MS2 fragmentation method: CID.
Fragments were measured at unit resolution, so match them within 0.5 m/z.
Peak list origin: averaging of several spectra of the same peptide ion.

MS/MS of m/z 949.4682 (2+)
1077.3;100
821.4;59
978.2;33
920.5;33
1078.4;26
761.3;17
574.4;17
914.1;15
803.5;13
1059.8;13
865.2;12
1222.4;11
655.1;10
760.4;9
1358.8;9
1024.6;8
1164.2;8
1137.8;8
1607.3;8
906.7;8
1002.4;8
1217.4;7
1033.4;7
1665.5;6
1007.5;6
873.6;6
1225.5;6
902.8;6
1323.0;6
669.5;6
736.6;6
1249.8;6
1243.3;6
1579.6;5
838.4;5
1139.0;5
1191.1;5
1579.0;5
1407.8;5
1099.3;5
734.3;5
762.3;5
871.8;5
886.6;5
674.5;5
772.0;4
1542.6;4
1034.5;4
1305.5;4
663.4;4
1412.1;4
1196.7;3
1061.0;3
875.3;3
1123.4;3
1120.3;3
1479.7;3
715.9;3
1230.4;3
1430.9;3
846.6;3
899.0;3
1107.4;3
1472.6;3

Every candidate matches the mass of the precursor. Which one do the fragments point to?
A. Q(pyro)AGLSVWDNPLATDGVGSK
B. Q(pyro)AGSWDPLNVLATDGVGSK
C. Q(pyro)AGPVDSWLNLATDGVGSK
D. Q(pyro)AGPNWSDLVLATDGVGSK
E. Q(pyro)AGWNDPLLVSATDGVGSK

Select E (Q(pyro)AGWNDPLLVSATDGVGSK).

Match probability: 99%
Peaks accounted for:
655.1	b6
734.3	y8
821.4	y9
865.2	b8
920.5	y10
978.2	b9
1033.4	y11
1034.5	y11 M+1
1077.3	b10
1078.4	b10 M+1
1164.2	b11
1217.4	b12-H2O
1225.5	y13-H2O
1358.8	y14
1472.6	y15
1579.6	a16